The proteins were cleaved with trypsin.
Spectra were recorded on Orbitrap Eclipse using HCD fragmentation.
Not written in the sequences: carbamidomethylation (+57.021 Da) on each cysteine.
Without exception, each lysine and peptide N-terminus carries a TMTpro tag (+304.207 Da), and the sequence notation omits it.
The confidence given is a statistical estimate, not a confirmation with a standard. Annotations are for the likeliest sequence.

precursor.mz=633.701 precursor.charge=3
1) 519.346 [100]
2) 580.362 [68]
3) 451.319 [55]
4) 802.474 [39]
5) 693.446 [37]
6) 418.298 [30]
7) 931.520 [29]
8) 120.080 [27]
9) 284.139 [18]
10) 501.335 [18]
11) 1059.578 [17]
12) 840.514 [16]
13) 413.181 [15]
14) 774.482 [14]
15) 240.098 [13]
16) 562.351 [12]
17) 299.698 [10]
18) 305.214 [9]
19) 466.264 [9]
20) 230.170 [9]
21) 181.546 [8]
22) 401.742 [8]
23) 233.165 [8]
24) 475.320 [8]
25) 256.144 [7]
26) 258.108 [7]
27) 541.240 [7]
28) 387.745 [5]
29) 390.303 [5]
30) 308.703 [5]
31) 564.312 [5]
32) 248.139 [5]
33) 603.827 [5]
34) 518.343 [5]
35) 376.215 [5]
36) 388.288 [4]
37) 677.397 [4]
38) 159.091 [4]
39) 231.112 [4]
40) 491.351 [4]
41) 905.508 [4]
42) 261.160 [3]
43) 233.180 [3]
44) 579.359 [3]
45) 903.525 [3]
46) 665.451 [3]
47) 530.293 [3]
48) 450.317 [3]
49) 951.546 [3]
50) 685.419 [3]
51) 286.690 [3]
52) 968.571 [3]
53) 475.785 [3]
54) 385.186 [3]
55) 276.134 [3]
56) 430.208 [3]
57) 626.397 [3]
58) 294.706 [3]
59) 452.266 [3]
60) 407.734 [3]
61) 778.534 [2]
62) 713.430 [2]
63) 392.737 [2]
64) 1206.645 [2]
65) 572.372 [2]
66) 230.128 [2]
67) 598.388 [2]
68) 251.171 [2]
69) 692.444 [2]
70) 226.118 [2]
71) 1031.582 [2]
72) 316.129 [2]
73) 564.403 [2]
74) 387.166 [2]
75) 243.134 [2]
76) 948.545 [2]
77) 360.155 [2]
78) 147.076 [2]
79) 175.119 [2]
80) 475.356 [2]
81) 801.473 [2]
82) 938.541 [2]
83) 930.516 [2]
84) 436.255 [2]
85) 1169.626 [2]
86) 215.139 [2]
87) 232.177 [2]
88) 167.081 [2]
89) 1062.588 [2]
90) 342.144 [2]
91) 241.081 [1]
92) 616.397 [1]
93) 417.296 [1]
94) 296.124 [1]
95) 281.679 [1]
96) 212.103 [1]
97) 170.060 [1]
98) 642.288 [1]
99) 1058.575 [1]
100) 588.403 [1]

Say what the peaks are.
519.346 b2+, 580.362 y2+, 451.319 y1+, 802.474 b4+, 693.446 y3+, 418.298 b1+, 931.520 b5+, 120.080 Imm-F, 284.139 int. PW, 501.335 b2-H2O+, 1059.578 b6+, 840.514 y4+, 413.181 int. PWE, 774.482 a4+, 240.098 int. EQ-H2O, 562.351 y2-H2O+, 305.214 tag ion, 233.165 int. FL-CO, 256.144 int. PW-CO, 258.108 int. EQ, 541.240 int. PWEQ, 390.303 a1+, 248.139 int. QF-CO, 159.091 Imm-W, 491.351 a2+, 261.160 int. FL, 903.525 a5+, 951.546 y5-NH3+, 968.571 y5+, 475.785 y5-H2O++, 385.186 int. TPW, 276.134 int. QF, 1206.645 b7+, 598.388 b3-H2O+, 1031.582 a6+, 316.129 int. WE, 243.134 int. LE, 215.139 int. LE-CO, 616.397 b3+, 281.679 y2-H2O++, 588.403 a3+

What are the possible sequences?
{"LTPWEQFLEK": 0.99}

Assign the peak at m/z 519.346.
m/z: 519.346 | Ion: b2+ | Description: the first 2 residues (LT), charge 1+

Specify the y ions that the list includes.
y1, y2, y3, y4 and y5.